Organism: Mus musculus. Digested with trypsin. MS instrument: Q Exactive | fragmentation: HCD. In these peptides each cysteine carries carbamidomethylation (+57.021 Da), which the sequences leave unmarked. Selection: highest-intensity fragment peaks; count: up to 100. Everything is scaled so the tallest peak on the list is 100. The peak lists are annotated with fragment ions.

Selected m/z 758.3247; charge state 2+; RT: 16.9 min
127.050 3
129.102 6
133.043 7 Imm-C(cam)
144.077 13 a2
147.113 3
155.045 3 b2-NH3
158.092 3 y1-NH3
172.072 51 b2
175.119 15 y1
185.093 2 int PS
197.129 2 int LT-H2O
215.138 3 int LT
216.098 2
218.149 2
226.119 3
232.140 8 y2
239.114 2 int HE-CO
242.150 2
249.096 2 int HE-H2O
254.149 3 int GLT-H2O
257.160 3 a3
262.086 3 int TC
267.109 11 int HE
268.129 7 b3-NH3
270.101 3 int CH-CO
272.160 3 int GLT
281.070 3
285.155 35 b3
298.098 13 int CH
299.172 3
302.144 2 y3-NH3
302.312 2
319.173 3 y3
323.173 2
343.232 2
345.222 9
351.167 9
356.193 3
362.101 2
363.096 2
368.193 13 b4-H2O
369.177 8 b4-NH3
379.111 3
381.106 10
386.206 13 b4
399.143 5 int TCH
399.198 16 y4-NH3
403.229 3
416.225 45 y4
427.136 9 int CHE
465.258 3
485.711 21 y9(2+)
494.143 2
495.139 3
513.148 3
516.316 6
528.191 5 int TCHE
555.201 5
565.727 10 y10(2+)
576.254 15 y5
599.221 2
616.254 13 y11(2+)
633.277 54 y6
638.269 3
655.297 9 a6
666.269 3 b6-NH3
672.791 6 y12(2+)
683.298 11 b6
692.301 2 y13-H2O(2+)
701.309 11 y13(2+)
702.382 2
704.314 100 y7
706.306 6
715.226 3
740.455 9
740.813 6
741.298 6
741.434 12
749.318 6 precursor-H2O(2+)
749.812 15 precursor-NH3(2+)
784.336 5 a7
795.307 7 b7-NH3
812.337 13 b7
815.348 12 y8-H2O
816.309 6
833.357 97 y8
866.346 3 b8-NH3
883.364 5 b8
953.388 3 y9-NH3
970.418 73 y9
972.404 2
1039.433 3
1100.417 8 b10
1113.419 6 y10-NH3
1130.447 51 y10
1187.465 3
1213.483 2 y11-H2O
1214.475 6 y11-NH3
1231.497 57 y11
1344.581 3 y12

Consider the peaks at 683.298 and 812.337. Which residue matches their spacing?
For a gap of 129.039, the match is glutamate (E), with residue mass 129.043.

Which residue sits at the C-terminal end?
R, arginine.

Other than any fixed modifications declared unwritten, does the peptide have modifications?
None.

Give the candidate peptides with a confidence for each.
  NGLTCHEAGCPSGR	very strong, 99%

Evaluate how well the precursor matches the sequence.
That is an error of -0.4 ppm, since the calculated m/z is 758.3250.

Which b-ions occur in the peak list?
b2, b3, b4, b6, b7, b8 and b10.

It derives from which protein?
Mucin-2 (Fcgbpl1, E9PVG8), residues 2380 to 2393.